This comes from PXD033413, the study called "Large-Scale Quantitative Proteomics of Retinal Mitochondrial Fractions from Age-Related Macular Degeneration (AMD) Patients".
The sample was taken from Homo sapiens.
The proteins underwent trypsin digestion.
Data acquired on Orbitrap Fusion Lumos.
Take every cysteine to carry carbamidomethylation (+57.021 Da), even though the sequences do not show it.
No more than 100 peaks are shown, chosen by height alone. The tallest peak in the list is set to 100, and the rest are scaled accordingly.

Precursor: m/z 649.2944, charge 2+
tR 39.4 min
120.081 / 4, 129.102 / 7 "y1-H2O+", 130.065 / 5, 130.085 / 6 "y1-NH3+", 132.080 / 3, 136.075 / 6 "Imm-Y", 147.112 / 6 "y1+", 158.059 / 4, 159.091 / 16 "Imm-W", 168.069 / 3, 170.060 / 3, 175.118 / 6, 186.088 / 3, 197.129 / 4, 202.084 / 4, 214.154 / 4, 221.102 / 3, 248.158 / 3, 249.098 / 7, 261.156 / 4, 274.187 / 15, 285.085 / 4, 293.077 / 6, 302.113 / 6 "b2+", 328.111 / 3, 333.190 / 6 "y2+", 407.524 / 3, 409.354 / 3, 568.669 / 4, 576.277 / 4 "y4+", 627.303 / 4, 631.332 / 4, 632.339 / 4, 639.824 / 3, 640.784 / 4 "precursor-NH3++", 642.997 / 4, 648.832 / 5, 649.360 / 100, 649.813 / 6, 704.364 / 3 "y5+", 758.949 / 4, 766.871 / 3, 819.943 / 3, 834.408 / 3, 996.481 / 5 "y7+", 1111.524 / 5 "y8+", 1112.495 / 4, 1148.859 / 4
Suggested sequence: WDYEKNEWK
P(correct): 99%
Other contenders: none
PTMs: none; Elemental formula: C61H80N14O18; Explained intensity: 23%; Cleavages seen: 6 of 8; Organism: Homo sapiens